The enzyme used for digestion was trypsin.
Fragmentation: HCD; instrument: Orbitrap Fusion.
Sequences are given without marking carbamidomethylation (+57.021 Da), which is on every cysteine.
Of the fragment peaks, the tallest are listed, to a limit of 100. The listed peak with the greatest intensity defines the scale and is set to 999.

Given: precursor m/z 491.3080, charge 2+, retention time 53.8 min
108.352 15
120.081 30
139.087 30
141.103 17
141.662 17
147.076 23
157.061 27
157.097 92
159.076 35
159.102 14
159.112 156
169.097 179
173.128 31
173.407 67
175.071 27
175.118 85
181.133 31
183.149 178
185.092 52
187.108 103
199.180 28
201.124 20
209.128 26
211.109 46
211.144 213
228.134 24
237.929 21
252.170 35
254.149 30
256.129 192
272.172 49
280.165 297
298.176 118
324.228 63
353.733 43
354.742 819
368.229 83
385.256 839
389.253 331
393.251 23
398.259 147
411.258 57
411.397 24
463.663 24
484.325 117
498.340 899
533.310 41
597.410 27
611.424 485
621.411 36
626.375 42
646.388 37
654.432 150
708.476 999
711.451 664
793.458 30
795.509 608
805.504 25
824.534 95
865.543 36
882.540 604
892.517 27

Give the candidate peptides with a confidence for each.
VSSPLLPLR, probability 99%

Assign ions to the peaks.
175.118,y1
385.256,y3
498.340,y4
611.424,y5
708.476,y6
354.742,y6^2
795.509,y7
398.259,y7^2
882.540,y8
187.108,b2
368.229,y3-NH3
389.253,y7-H2O^2
169.097,b2-H2O
256.129,b3-H2O
159.112,a2
147.076,int. SS-CO
157.061,int. SS-H2O
157.097,int. SP-CO
175.071,int. SS
183.149,int. PL-CO
185.092,int. SP
211.144,int. PL
280.165,int. SPL-H2O
298.176,int. SPL
324.228,int. PLL
411.258,int. SPLL
Likely interfering peptide: ASIGGLVLPR (2+, m/z 491.81): b2 159.076, y2 272.172, y4 484.325, y5 597.410, y6 654.432, y7 711.451, y8 824.534